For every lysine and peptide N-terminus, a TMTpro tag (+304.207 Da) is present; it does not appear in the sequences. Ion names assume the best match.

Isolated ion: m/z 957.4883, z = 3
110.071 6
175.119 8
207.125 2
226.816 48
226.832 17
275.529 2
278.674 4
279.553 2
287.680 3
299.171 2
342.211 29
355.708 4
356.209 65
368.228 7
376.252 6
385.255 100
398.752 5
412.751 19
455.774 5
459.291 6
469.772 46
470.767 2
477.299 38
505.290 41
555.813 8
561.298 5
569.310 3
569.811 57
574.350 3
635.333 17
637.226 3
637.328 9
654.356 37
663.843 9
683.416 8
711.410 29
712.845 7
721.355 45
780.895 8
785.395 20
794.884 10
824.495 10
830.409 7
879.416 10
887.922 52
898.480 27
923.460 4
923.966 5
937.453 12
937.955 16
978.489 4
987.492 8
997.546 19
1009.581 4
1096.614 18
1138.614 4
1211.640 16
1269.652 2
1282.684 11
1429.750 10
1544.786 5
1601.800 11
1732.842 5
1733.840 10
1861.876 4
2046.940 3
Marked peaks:
110.071 → imm(H)
175.119 → y(1)
299.171 → INA internal
356.209 → b(4)^2+
368.228 → y(3)-17
376.252 → b(1)
385.255 → y(3)
412.751 → b(5)^2+
459.291 → b(2)-18
469.772 → b(6)^2+
477.299 → b(2)
505.290 → b(7)^2+
561.298 → b(8)-17^2+
569.811 → b(8)^2+
574.350 → b(3)
635.333 → b(9)^2+
637.328 → y(6)-17
654.356 → y(6)
663.843 → b(10)^2+
683.416 → a(4)
711.410 → b(4)
712.845 → b(11)-17^2+
721.355 → b(11)^2+
785.395 → y(7)
794.884 → b(12)^2+
824.495 → b(5)
830.409 → b(13)^2+
879.416 → b(14)-17^2+
887.922 → b(14)^2+
898.480 → y(8)
937.453 → b(15)^2+
937.955 → b(15)^2+ isotope
997.546 → y(9)
1009.581 → b(7)
1096.614 → y(10)
1138.614 → b(8)
1211.640 → y(11)
1269.652 → b(9)
1282.684 → y(12)
1429.750 → y(13)
1544.786 → y(14)
1601.800 → y(15)
1732.842 → y(16)
1861.876 → y(17)
Proposed peptide: ATPHINAEMGDFADVVLMPGDPLR (confidence 99%)
Precursor mass error: +0.1 ppm
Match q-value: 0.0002
Neutral mass: 2869.443 Da

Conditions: The protein sample was treated with trypsin for digestion. The peptides were measured on Orbitrap Fusion Lumos.